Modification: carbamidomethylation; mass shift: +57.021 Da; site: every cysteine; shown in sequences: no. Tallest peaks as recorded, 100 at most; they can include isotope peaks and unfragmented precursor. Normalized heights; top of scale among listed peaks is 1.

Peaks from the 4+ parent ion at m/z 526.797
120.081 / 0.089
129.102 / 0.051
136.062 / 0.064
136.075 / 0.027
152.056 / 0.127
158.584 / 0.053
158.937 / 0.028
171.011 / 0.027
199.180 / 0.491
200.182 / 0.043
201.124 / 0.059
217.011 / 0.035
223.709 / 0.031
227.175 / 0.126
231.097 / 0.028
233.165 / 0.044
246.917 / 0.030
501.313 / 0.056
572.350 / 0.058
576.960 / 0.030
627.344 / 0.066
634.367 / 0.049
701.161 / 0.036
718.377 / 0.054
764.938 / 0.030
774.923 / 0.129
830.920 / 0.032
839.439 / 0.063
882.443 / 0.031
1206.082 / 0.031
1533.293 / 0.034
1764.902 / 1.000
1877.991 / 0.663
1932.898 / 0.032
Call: IIISELEKYSQDLATKPR, fairly high
Protein's organism: Escherichia coli; Measured neutral mass: 2103.159 Da; Residues whose order the peaks leave open: E7-L13, T15-R18
Assigned peaks: 136.075: immonium Y; 199.180: a2; 200.182: a2+i; 201.124: IS internal; 227.175: b2; 501.313: y4; 572.350: y5; 718.377: y12^2; 774.923: y13^2; 830.920: y14-NH3^2; 839.439: y14^2; 1764.902: y15; 1877.991: y16

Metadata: Sample source (organism): Escherichia coli. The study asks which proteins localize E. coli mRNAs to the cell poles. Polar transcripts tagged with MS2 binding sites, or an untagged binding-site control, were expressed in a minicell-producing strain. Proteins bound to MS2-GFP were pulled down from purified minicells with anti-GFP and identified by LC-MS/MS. Conditions of this sample: strain: chi1488 (minicell-producing); material: minicells (cell poles); extract: anti-GFP pull-down of MS2-GFP-bound RNA, on-bead tryptic digest. Digest: trypsin. Instrument for these spectra: Q Exactive Plus. Fragment peaks have been charge-reduced to 1+ wherever their charge could be determined.